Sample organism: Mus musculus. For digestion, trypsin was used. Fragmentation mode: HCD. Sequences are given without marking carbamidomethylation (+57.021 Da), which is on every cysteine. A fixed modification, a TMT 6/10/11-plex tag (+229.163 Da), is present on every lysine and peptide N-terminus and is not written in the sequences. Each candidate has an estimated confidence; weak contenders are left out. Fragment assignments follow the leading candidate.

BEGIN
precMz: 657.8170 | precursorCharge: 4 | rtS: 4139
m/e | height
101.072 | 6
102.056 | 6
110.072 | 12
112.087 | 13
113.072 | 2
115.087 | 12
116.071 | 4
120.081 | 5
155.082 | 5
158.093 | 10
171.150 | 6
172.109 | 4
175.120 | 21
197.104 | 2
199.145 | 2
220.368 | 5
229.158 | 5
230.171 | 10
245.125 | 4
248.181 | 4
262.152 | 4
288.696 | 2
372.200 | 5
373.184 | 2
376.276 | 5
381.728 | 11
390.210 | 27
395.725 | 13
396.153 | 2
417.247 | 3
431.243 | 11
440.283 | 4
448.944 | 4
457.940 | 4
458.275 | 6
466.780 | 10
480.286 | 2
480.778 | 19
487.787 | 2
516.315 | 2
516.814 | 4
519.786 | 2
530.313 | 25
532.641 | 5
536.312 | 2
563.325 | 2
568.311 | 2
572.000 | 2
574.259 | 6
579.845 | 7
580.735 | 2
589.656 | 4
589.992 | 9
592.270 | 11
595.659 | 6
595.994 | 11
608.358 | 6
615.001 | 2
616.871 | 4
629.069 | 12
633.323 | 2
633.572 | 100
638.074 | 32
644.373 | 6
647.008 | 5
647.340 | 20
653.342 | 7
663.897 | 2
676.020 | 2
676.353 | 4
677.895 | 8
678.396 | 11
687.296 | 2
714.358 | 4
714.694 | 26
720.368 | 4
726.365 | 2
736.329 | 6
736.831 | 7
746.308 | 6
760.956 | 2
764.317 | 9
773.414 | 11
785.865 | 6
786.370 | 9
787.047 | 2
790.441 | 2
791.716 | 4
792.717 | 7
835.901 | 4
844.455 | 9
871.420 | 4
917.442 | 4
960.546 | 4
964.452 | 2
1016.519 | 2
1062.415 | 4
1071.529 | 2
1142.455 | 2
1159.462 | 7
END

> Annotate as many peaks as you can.
- 175.120: y1
- 262.152: y2
- 390.210: y3
- 592.270: y5
- 764.317: y7
- 229.158: b2++
- 790.441: b5
- 395.725: b5++
- 431.243: b6++
- 960.546: b7
- 480.778: b7++
- 530.313: b8++
- 579.845: b9++
- 608.358: b10++
- 457.940: b11+++
- 158.093: y1-NH3
- 245.125: y2-NH3
- 372.200: y3-H2O
- 373.184: y3-NH3
- 574.259: y5-H2O
- 746.308: y7-H2O
- 1062.415: y11-H3PO4
- 1159.462: y12-H3PO4
- 736.329: y15-H3PO4++
- 785.865: y16-H3PO4++
- 440.283: b2-NH3
- 644.373: b4-NH3
- 773.414: b5-NH3
- 844.455: b6-NH3
- 677.895: b11-NH3++
- 633.323: p-H3PO4++++
- 101.072: imm(Q)
- 102.056: imm(E)
- 112.087: imm(R-NH3)
- 120.081: imm(F)
- 230.171: cleaved tag
- 458.275: b11+++ isotope
- 678.396: b11-NH3++ isotope
- 736.831: y15-H3PO4++ isotope
- 786.370: y16-H3PO4++ isotope

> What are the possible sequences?
ARFGEAVVVGRPGS(ph)GDGDSDQSR
Conf.: 95%